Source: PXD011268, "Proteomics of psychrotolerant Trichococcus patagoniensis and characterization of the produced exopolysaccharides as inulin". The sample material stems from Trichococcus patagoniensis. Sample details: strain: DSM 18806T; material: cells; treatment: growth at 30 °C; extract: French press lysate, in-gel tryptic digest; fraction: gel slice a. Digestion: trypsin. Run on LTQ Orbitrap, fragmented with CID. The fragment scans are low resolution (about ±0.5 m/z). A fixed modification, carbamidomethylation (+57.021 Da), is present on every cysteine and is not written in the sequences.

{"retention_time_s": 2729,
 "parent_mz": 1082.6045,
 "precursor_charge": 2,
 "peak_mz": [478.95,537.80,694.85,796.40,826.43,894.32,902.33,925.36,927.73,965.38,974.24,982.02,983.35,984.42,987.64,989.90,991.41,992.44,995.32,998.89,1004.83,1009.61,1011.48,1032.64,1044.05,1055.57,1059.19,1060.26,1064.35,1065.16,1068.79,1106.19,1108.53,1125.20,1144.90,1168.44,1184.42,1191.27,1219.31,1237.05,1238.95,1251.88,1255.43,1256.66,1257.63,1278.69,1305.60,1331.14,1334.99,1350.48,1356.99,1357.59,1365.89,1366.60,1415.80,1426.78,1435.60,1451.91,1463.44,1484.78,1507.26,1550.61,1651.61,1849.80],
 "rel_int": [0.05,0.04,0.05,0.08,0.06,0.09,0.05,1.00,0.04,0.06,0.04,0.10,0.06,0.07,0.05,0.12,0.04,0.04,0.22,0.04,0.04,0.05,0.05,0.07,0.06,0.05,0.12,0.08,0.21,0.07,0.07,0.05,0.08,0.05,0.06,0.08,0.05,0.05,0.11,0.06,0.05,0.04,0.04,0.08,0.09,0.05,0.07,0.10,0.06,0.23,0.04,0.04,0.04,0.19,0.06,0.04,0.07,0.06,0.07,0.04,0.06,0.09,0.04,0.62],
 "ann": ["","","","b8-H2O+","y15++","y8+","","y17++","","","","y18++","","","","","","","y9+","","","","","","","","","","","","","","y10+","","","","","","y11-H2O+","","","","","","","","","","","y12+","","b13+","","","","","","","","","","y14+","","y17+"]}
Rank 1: NSIPTTSILT[Formyl]ITSNVVYGKK
P(correct): 0.80
Could also be: none of these (0.20)
Observed mass: 2163.194 Da